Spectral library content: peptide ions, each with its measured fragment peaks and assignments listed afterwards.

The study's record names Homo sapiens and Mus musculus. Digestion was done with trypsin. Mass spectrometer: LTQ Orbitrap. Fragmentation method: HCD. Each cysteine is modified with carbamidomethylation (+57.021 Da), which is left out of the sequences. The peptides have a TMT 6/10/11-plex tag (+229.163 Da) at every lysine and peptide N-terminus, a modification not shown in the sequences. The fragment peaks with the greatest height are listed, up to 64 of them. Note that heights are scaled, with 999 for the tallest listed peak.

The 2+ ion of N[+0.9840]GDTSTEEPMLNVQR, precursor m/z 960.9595
116.070 52
153.102 62
158.092 96 y1-NH3
173.149 61
175.118 521 y1
176.159 54
178.347 227
178.353 63
186.123 53
186.152 91
188.159 136
201.105 132 int(PM-CO)
228.134 111 int(LN)
229.100 236 int(PM)
230.170 638 tag ion
231.097 51 int(TE)
248.180 384
268.140 74
269.124 68
273.212 415
286.150 144 y2-NH3
303.177 73 y2
304.161 124
340.132 94
342.184 115 int(PML)
345.197 999 b1
358.229 73
376.275 68
402.245 70 y3
445.260 52
456.226 160 int(PMLN)
471.312 55
499.261 81 y4-NH3
516.288 61 y4
517.245 287 b3
544.857 79
555.295 73 int(PMLNV)
618.293 60 b4
687.312 59 b5-H2O
705.323 53 b5
788.360 68 b6-H2O
806.372 77 b6
840.437 65 y7-NH3
841.437 69 y7-NH3+i
857.463 490 y7
908.421 54
935.413 172 b7
986.504 123 y8
987.508 134 y8+i
1036.459 85 a8
1064.455 236 b8
1065.458 307 b8+i
1293.549 90
1304.627 84
1361.647 81
1404.672 98 y12
1405.673 287
1559.712 56
1576.721 80 y14
1577.722 437
1692.749 65
1746.762 64
1763.784 80
1764.782 111
Assignment confidence: 99%

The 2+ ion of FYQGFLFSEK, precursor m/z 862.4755
120.080 146 imm(F)
136.075 50 imm(Y)
173.149 47
175.156 19
176.159 45
177.102 15 int(GF-CO)
178.345 29
178.352 36
181.097 18
186.152 53
188.159 77
205.096 17 int(GF)
229.166 30
230.170 999 tag ion
233.164 22 int(FL-CO)
248.180 38
261.159 20 int(FL)
292.129 52 int(YQ)
315.259 15
318.181 29 int(GFL)
333.155 42 int(QGF)
343.254 15
349.150 41 int(YQG)
349.243 245 a1
376.275 240 y1
377.238 405 b1
428.306 15
429.212 19
451.197 17
468.223 22
489.359 25
496.218 16 int(YQGF)
505.318 78 y2
512.307 109 a2
540.301 209 b2
557.328 58
592.350 192 y3
640.365 84 a3
668.360 200 b3
697.386 21 a4
725.381 231 b4
739.418 187 y4
793.863 18
794.365 28
827.428 25
844.454 256 a5
852.502 101 y5
872.449 281 b5
957.538 55 a6
985.533 163 b6
999.570 46 y6
1056.592 113 y7
1104.607 32 a7
1132.601 66 b7
1167.624 32 y8-NH3
1184.650 40 y8
1219.632 25 b8
1347.712 54 y9
1348.677 20 b9
1494.783 22
1565.819 40
1566.814 61
1568.825 23
1569.824 38
Assignment confidence: 99%

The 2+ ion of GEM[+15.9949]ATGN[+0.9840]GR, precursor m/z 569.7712
110.071 65
112.087 44 imm(R-NH3)
115.086 19
116.071 27
147.696 21
158.092 104 y1-NH3
172.108 25
173.092 22
173.149 17
175.119 177 y1
178.350 71
198.087 18
215.113 75 y2-NH3
230.170 141 tag ion
232.140 884 y2
260.204 17
287.191 46 b1
301.162 37
304.161 19
312.130 28
329.156 33 y3-H2O
330.140 36 y3-NH3
330.234 79
347.167 31 y3
387.161 26 y4-NH3
388.239 169 a2
404.188 55 y4
416.234 109 b2
488.209 45 y5-NH3
488.249 28
494.753 171
499.271 74 b3-CH4SO
505.235 22 y5
513.204 31
515.758 37
528.766 36
537.771 999 p-CH4SO(2+)
542.312 34
562.258 47
563.268 20 b3
574.256 45
576.272 69 y6
627.329 18
634.304 19 b4
643.360 23
659.309 54 y7-CH4SO
671.354 65 b5-CH4SO
687.375 22
728.377 54 b6-CH4SO
745.401 17
746.386 46
757.365 26
771.417 27
843.402 390 b7-CH4SO
845.371 49
899.383 31
900.423 24 b8-CH4SO
902.395 27
907.401 34 b7
916.409 137
917.408 140
919.418 112
920.416 115
980.407 26
Assignment confidence: 99%

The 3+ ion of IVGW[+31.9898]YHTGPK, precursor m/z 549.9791
110.071 999 imm(H)
136.075 334 imm(Y)
146.060 46
156.076 80
173.149 63
174.055 164
175.119 172
178.350 208
186.153 47
188.159 61
230.170 960 tag ion
239.113 56 int(HT)
248.180 144
273.134 76
286.150 56
315.259 148 a1
343.254 295 b1
375.166 48 int(VGW[+31.9898])
375.726 127 y5-H2O(2+)
376.276 626 y1
385.716 65
398.723 128
407.729 335
440.308 85
442.323 178 b2
464.271 127
473.328 445 y2
489.360 71
495.274 218
499.344 134 b3
504.371 52
509.271 56 b6(2+)
516.371 359
518.333 64
522.296 68
528.882 934
530.350 607 y3
533.213 89
541.872 269
543.977 94 p-H2O(3+)
544.310 142 p-H2O(3+)+i
545.277 67
553.392 79
559.329 52
590.408 148
613.387 57 y4-H2O
631.397 516 y4
641.382 49
689.418 275 a4
717.413 778 b4
750.446 64 y5-H2O
768.457 55 y5
827.591 76
852.481 371 a5
870.599 51
880.476 295 b5
898.631 185
901.638 82
924.611 86
941.497 66
941.637 95
942.494 71
944.644 48
945.502 53
Assignment confidence: 90%

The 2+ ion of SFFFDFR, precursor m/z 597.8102
110.071 21
115.087 19
120.081 310 imm(F)
158.092 73 y1-NH3
173.149 17
175.119 206 y1
176.159 20
178.351 28
185.055 29
188.159 23
190.097 89
199.071 27
227.066 19
230.170 242 tag ion
235.108 38 int(FD-CO)
245.077 33
263.102 25 int(FD)
263.139 18
267.149 33 int(FF-CO)
274.103 19
287.150 21
289.207 43 a1
295.144 24 int(FF)
301.207 20
305.161 123 y2-NH3
317.202 111 b1
322.187 999 y2
365.239 22
376.276 89
393.234 84
410.171 24 int(FFD)
414.292 73
433.298 67
436.276 65 a2
464.271 155 b2
477.323 32
478.324 32
489.360 43
504.335 67
506.318 136
527.376 74
548.360 17
583.344 76 a3
605.386 62
606.389 74
611.339 189 b3
615.366 23
632.393 36
640.460 58
730.412 41 a4
734.448 18
735.496 17
758.407 62 b4
801.449 39
849.474 33
873.433 358 b5
878.418 21 y6
913.555 115
943.485 30
965.450 28
1019.463 17
1036.487 77
1039.497 29
1040.495 66
Assignment confidence: 98%